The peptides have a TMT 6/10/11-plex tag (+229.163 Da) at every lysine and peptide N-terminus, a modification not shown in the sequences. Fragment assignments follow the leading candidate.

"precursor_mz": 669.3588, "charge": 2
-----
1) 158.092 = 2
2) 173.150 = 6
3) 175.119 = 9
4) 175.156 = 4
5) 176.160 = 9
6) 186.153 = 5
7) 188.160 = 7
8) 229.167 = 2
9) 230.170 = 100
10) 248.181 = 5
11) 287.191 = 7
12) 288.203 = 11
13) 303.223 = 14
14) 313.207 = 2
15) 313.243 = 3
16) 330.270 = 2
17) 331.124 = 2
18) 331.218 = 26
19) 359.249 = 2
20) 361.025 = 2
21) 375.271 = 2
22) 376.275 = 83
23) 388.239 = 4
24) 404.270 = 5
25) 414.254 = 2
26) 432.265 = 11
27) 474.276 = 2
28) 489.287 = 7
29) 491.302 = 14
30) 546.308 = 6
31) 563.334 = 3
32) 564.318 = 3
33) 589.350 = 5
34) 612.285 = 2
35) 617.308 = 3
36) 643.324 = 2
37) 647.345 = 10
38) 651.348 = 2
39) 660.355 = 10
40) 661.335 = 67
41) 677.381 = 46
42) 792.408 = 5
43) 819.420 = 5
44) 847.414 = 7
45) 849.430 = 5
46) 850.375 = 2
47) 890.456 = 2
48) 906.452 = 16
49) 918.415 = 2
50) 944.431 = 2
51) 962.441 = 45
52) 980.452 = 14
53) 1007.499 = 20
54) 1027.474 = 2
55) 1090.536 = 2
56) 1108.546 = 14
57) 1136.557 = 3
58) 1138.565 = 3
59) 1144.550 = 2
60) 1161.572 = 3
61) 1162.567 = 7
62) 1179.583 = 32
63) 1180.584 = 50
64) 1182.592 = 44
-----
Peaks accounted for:
tag ion: 230.170
a1: 303.223
internal-TGGD: 331.124
b1: 331.218
y1-17: 359.249
y1: 376.275
a2: 404.270
b2-18: 414.254
b2: 432.265
y2-17: 474.276
b3: 489.287
y2: 491.302
b4: 546.308
b5-18: 643.324
prec-18(2+): 660.355
b5: 661.335
y3: 677.381
y4: 792.408
a6: 819.420
b6: 847.414
y5: 849.430
y6: 906.452
b7-18: 944.431
b7: 962.441
y7: 1007.499
Assignment: TTGGDWDK 99%
Molecular formula: C53[13C]8H94N12[15N]2O19; Monoisotopic mass: 1336.7029 Da; Cleavages seen: 7 of 7; Protein: Xylulose kinase (Dmel\CG3534, Q9VEQ0); Protein positions: 352-359; Protein's organism: Drosophila melanogaster; Measured neutral mass: 1336.703 Da

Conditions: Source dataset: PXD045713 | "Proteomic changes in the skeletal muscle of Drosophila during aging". The sample is from Drosophila melanogaster. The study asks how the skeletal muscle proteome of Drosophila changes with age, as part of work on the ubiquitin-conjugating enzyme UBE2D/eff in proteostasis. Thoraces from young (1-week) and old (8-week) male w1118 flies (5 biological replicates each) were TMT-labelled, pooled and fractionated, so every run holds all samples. Conditions of this sample: run type: fraction series; strain: w1118; material: thorax (skeletal muscle), male; mixed conditions: age 1 week and 8 weeks; fraction: 10. For digestion, trypsin was used. Acquired on Orbitrap Fusion with HCD.